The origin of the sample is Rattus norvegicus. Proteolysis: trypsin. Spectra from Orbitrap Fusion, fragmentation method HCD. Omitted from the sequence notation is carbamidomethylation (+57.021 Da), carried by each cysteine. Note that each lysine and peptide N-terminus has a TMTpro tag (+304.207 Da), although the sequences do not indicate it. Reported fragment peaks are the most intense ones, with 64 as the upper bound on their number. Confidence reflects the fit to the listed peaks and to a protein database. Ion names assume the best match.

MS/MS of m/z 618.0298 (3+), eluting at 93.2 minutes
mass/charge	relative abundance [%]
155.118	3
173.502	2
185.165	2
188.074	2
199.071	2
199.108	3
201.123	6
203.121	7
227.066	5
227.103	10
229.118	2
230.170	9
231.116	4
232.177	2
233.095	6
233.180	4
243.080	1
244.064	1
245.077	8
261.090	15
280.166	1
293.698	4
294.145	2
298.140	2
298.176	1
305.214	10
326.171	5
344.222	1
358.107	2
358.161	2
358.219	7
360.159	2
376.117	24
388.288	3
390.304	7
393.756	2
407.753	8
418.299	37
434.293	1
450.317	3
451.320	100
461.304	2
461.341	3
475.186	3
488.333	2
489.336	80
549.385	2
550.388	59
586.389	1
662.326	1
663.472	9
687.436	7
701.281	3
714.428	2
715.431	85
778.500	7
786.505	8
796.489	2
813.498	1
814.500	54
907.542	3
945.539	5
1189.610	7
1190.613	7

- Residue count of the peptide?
  Its length is 11 residues.

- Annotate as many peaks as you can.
  PE-CO internal	199.108
EV-CO internal	201.123
VM-CO internal	203.121
ED-H2O internal	227.066
PE internal	227.103
EV internal	229.118
VM internal	231.116
ME-CO internal	233.095
ME-H2O internal	243.080
ED internal	245.077
ME internal	261.090
APE internal	298.140
tag ion	305.214
PEV internal	326.171
MED-H2O internal	358.107
EDL internal	358.161
EVM internal	360.159
MED internal	376.117
a1	390.304
b1	418.299
y1-NH3	434.293
y1	451.320
a2	461.341
VMED internal	475.186
b2	489.336
y2	550.388
b3	586.389
y3	663.472
a4	687.436
PEVMED internal	701.281
b4	715.431
y4	778.500
a5	786.505
b5-H2O	796.489
b5	814.500
y5	907.542
b6	945.539
b8	1189.610
b8 13C	1190.613

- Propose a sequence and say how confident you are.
  LAPEVMEDLVK
Certainty: near certain, 99%